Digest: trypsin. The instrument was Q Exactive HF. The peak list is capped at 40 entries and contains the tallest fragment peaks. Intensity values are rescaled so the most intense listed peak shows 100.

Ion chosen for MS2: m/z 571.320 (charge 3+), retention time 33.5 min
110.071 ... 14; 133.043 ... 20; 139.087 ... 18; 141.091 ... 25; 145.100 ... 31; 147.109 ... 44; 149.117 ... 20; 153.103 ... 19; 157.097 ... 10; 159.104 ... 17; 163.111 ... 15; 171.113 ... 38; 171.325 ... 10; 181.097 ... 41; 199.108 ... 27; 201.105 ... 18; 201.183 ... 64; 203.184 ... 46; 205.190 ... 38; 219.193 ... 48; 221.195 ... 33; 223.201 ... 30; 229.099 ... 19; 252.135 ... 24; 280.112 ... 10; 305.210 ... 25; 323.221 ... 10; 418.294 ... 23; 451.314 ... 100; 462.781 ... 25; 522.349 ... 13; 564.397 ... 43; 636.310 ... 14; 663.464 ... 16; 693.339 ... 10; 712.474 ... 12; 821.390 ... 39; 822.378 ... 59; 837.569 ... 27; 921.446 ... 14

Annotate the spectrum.
y1 at 451.314; y2 at 564.397; y3 at 663.464; b3 at 636.310; b5 at 821.390; tag ion at 305.210

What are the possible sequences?
(itraq8)-SEDGQPMVLK(itraq8)
Confidence: 99%

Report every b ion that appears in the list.
b3 and b5.

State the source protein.
Lysine-specific demethylase (KDM3B, A0A452G3P0), residues 1473 to 1482 (shared; other genes: 3).